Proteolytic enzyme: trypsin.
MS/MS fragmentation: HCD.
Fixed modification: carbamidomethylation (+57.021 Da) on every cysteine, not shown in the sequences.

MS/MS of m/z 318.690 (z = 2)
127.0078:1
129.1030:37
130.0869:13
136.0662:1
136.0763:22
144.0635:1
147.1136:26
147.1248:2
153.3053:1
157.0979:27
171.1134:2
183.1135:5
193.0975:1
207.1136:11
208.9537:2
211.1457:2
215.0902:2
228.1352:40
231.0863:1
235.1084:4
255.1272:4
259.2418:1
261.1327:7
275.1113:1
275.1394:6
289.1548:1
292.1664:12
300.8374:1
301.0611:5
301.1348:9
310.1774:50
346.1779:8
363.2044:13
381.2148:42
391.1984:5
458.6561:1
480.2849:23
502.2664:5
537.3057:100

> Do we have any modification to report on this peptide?
No reportable modification.

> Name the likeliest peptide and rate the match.
  VGVAYK | almost certain, 99%

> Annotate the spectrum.
537.3057	y5
310.1774	y2
381.2148	y3
228.1352	GVA internal
129.1030	a2
157.0979	b2
147.1136	y1
480.2849	y4
136.0763	imm Y
130.0869	y1-NH3
363.2044	y3-H2O
292.1664	y2-H2O
207.1136	AY-CO internal
391.1984	GVAY internal
235.1084	AY internal
171.1134	VA internal